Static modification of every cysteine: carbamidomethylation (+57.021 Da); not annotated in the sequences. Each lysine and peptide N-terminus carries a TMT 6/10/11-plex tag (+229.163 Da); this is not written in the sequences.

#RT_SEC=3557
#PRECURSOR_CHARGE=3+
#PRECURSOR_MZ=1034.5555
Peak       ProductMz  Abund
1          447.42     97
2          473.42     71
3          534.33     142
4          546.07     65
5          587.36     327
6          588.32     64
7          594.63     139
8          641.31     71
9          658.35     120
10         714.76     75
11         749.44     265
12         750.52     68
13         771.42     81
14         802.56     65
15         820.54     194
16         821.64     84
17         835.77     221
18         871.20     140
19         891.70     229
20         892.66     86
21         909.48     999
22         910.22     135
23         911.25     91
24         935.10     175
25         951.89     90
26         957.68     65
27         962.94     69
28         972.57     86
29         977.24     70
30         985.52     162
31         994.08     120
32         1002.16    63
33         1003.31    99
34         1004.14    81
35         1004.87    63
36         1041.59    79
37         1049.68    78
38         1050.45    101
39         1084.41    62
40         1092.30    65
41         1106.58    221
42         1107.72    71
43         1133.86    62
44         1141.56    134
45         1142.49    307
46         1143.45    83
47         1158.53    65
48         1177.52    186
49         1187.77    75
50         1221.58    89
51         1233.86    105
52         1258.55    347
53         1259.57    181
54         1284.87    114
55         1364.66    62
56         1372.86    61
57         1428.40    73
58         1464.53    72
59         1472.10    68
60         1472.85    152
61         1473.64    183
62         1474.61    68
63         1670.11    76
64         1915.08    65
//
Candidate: ELDAEERDLGALQAQTQLAASQSAK
Reliability: 99%
Modifications: only the fixed ones
Calculated monoisotopic mass: 3100.6406 Da
Mass error: +1.3 ppm
Matched intensity: 45%
Source protein: Cilia- and flagella-associated protein 58 central coiled coil domain-containing protein (PECAL_6P05910, A0A8J2SZE5)
Protein positions: 852-876
Species: Pelagomonas calceolata
Observed mass: 3100.645 Da
Peak annotations:
447.42,y2
534.33,y3
749.44,y5
820.54,y6
891.70,y7
1233.86,y10
1915.08,y17
1258.55,y22^2+
587.36,b3
658.35,b4
1187.77,b8
594.63,b8^2+
771.42,b12^2+
835.77,b13^2+
871.20,b14^2+
935.10,b15^2+
985.52,b16^2+
1049.68,b17^2+
1141.56,b19^2+
1177.52,b20^2+
1284.87,b22^2+
802.56,y6-H2O
588.32,b3 M+1
750.52,y5 M+1
821.64,y6 M+1
892.66,y7 M+1

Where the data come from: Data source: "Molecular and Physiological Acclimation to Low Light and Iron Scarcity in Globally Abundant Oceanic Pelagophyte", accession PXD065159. Taxon: Pelagomonas calceolata. The digesting enzyme was trypsin. Acquisition details: instrument LTQ Orbitrap Velos, fragmentation CID. Fragment m/z values are accurate only to about 0.5.